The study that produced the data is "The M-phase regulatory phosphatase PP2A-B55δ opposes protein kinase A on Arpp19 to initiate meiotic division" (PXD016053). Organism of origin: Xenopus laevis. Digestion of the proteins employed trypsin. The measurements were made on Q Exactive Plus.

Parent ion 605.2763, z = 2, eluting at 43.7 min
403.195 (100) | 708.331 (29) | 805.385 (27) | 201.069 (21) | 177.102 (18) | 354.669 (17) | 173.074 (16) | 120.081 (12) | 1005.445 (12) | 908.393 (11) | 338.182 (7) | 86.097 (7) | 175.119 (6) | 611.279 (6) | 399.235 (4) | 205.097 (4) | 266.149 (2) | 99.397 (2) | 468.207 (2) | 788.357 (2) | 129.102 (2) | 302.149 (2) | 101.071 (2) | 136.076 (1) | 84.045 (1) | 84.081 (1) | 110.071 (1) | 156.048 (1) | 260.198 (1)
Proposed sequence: GFPCPPGSEYR
Posterior probability: 0.90
Chemical formula: C54H76N14O16S
Mass error: +7.9 ppm
Share of listed intensity explained: 93%
Neutral mass: 1208.538 Da
Assigned peaks:
ion	m/z
y7++	403.195
y6	708.331
y7	805.385
internal PC	201.069
a2	177.102
y6++	354.669
internal PC-CO	173.074
immonium F	120.081
y9	1005.445
y8	908.393
y2	338.182
y1	175.119
y5	611.279
b2	205.097
internal PPGSE	468.207
y7-NH3	788.357
b3	302.149
immonium Y	136.076
immonium E-H2O	84.045